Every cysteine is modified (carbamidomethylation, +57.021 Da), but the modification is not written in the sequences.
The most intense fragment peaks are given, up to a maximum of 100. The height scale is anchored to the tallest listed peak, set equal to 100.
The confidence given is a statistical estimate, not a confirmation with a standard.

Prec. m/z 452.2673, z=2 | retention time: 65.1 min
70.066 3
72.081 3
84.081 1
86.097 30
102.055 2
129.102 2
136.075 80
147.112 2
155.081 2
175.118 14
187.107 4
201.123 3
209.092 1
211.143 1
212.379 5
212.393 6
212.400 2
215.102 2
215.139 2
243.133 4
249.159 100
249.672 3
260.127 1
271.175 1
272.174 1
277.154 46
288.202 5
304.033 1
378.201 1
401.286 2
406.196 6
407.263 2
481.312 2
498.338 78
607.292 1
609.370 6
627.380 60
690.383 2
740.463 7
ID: YLEPIIR
Confidence in the match: 0.99
Modifications: none; Elemental formula: C43H70N10O11; Theoretical neutral mass: 902.5226 Da; Precursor mass error: -2.8 ppm; Matched intensity: 92%; Backbone bonds with an ion: 6 of 6; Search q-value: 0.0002; Neutral mass: 902.520 Da
Peak identities:
  70.066 P immonium
  86.097 L/I immonium
  102.055 E immonium
  136.075 Y immonium
  175.118 y1
  211.143 PI internal
  215.139 LE-CO internal
  243.133 LE internal
  249.159 a2
  249.672 y4(2+)
  271.175 y2-NH3
  277.154 b2
  288.202 y2
  378.201 a3
  401.286 y3
  406.196 b3
  481.312 y4-NH3
  498.338 y4
  609.370 y5-H2O
  627.380 y5
  740.463 y6

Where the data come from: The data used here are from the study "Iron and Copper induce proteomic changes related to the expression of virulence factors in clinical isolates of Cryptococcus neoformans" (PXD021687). Material from Cryptococcus neoformans VNI was analysed. Experimental condition: strain: clinical isolate 2807 (VNI); material: cytoplasmic protein extract of yeast cells; medium: minimal medium. Cleavage enzyme: trypsin. The mass spectrometer used for acquisition was Q Exactive HF.